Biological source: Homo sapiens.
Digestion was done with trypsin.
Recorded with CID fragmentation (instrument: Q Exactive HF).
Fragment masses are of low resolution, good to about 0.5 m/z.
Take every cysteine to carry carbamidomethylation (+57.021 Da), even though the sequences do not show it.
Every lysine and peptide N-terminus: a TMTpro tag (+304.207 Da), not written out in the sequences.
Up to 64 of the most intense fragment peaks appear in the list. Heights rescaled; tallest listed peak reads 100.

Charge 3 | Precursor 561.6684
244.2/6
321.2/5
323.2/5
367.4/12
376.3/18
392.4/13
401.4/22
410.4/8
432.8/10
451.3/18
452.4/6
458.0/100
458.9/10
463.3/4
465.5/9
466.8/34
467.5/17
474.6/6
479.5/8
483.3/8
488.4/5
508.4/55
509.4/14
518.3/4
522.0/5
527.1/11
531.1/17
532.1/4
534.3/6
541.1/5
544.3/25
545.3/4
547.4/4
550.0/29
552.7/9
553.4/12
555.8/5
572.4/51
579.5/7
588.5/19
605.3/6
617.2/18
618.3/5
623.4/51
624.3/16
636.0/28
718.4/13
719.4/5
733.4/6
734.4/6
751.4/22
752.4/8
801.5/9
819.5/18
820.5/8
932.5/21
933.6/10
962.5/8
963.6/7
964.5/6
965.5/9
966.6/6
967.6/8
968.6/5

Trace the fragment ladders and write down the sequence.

With m/z 561.6684 and charge 3+, the precursor has a neutral mass of 1681.983 Da.

y ions, from the C-terminus, starting at water plus a proton (19.018):
y1 451.3: +432.3 = K(+304.21)
y2 508.4: +57.1 = G
y3 623.4: +115.0 = D
y4 751.4: +128.0 = Q
y6 965.5: +214.1 = a gap that fits D + V, or L/I + T (order open)
MH+ - last y ion: 717.5 = an unread stretch

Reading the b ions from the N-terminus, with a proton (1.007) as the start:
b2 518.3: +517.3 = a gap that fits G + R, or N + V, after taking off the terminal +304.21 (order open)
b4 718.4: +200.1 = a gap that fits A + E, or L/I + S, or T + V (order open)
b5 819.5: +101.1 = T
b6 932.5: +113.0 = L/I

The steps fix {517.3}{200.1}TLQDGK, where a mass stands for residues that they leave open. L stands for leucine or isoleucine, which have the same mass.

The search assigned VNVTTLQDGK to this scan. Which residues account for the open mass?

517.3 Da is [TMTpro]-VN, whose residues add up to 517.318.
200.1 Da is VT, whose residues add up to 200.116.
Peptide mass: 1681.986 Da (calculated).

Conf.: 99%
Fragment matches: [(376.3, "a1 or y4²⁺"), (401.4, "b5-H2O²⁺"), (410.4, "b5²⁺"), (432.8, "y5²⁺"), (451.3, "y1"), (452.4, "y1 iso1"), (458.0, "b6-H2O²⁺"), (466.8, "b6²⁺"), (483.3, "y6²⁺"), (508.4, "y2"), (509.4, "y2 iso1"), (518.3, "b2"), (531.1, "b7²⁺"), (579.5, "b8-H2O²⁺"), (588.5, "b8²⁺"), (605.3, "y3-H2O"), (617.2, "b9²⁺"), (623.4, "y3"), (624.3, "y3 iso1"), (718.4, "b4"), (719.4, "b4 iso1"), (733.4, "y4-H2O"), (734.4, "y4-NH3"), (751.4, "y4"), (752.4, "y4 iso1"), (801.5, "b5-H2O"), (819.5, "b5"), (820.5, "b5 iso1"), (932.5, "b6"), (933.6, "b6 iso1"), (965.5, "y6"), (966.6, "y6 iso1")]